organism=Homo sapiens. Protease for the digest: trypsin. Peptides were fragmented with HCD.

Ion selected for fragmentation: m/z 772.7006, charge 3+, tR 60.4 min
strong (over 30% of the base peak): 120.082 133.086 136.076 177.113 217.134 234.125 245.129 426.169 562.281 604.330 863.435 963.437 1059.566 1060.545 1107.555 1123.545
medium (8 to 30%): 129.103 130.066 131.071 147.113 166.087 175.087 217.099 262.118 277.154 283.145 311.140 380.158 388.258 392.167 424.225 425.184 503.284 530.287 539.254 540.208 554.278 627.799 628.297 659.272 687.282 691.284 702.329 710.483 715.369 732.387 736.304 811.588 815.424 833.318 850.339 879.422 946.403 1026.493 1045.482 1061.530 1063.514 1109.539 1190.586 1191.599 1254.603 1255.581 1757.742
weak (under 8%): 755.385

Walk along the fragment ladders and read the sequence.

From precursor m/z 772.7006 and charge 3+, the neutral mass comes to 2315.080 Da.

Start at 19.018 (water plus a proton) and follow the y series from the C-terminus:
y1 147.113: +128.095 = K
y3 388.258: +241.145 = a gap that may be L/I + Q (this step gives no order)
y4 503.284: +115.026 = D
y5 604.330: +101.046 = T
y6 732.387: +128.057 = Q
y7 879.422: +147.035 = M(+15.99)
y8 1026.493: +147.071 = F
y9 1123.545: +97.052 = P
y10 1254.603: +131.058 = M
Mass difference, last y ion to MH+: 1061.48 = a gap that this step does not resolve

From the N-terminus, the b series, with one proton (1.007) as its origin:
b2 262.118: +261.111 = a gap that may be F + N (this step gives no order)
b3 425.184: +163.066 = Y
b4 540.208: +115.024 = D
b5 687.282: +147.074 = F
b6 850.339: +163.057 = Y
b7 963.437: +113.098 = L/I

b 963.437 plus y 1254.603 differs from the neutral mass plus two protons by 99.05 = V

Sequence with mass gaps: [261.111]YDFYLVMPFM[+15.9949]QTD[241.145]K. Each L may be isoleucine.

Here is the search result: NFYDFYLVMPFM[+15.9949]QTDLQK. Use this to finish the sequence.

NF weighs 261.111, for the gap of 261.111.
LQ weighs 241.143, for the gap of 241.145.
Its calculated mass is 2315.064 Da, and the precursor gives 2315.080.

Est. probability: 0.95
Annotation:
  120.08 immonium F
  129.10 y1-H2O
  136.08 immonium Y
  147.11 y1
  217.13 int(PF-CO)
  234.13 a2
  245.13 int(PF)
  262.12 b2
  277.15 int(YL)
  283.15 int(FY-CO)
  311.14 int(FY)
  388.26 y3
  392.17 int(PFM[+15.9949])
  424.23 int(FYL)
  425.18 b3
  426.17 int(FYD)
  503.28 y4
  539.25 int(DFYL)
  540.21 b4
  562.28 y9++
  604.33 y5
  627.80 y10++
  628.30 y10++ iso1
  687.28 b5
  715.37 y6-NH3
  732.39 y6
  736.30 int(PFM[+15.9949]QTD)
  815.42 y7-CH4SO
  833.32 b6-NH3
  850.34 b6
  879.42 y7
  946.40 b7-NH3
  963.44 b7
  1026.49 y8
  1045.48 b8-NH3
  1123.55 y9
  1190.59 y10-CH4SO
  1254.60 y10